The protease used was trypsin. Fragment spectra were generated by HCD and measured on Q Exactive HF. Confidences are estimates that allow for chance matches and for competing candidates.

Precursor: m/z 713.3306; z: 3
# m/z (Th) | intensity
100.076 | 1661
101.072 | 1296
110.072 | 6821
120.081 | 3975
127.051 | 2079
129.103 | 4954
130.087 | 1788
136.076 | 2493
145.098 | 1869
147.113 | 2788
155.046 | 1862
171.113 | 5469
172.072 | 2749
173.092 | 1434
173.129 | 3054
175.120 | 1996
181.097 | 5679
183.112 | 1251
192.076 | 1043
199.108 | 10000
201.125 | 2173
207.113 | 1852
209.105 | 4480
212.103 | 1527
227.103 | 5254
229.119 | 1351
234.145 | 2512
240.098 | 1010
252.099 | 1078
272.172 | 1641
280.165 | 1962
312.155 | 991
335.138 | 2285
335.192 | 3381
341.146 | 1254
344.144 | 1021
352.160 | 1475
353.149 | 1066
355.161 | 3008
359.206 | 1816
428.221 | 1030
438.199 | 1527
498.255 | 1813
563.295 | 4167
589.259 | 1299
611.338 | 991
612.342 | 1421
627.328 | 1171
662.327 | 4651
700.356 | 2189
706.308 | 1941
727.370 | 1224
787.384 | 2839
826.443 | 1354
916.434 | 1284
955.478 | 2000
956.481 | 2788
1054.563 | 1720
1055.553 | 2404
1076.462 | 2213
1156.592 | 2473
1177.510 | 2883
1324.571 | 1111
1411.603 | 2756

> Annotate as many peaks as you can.
y1 +R: 175.120
y2 +P: 272.172
y3 +S: 359.206
y5 +GF: 563.295
y6 +H: 700.356
y7 +S: 787.384
y8 +E: 916.434
y9 +C(+57.02): 1076.462
y10 +T: 1177.510
y10^2+: 589.259
y11 +F: 1324.571
y12 +S: 1411.603
y12^2+: 706.308
b2 +AT: 173.092
b7: 727.370
a2: 145.098
internal-PEQ: 355.161
imm(Q): 101.072
imm(H): 110.072
imm(F): 120.081

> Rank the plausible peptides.
ATPEQTVSFTC(+57.02)ESHGFSPR (confidence 0.99)

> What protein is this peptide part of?
Ig-like domain-containing protein (SIRPA, A0ABI8ALJ4), residues 160 to 178; the same sequence is also encoded elsewhere (other genes: 3).

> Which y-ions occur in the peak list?
y1, y2, y3, y5, y6, y7, y8, y9, y10, y11 and y12.

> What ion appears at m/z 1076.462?
That peak, m/z 1076.462, is y9: the last 9 residues (CESHGFSPR), charge 1+.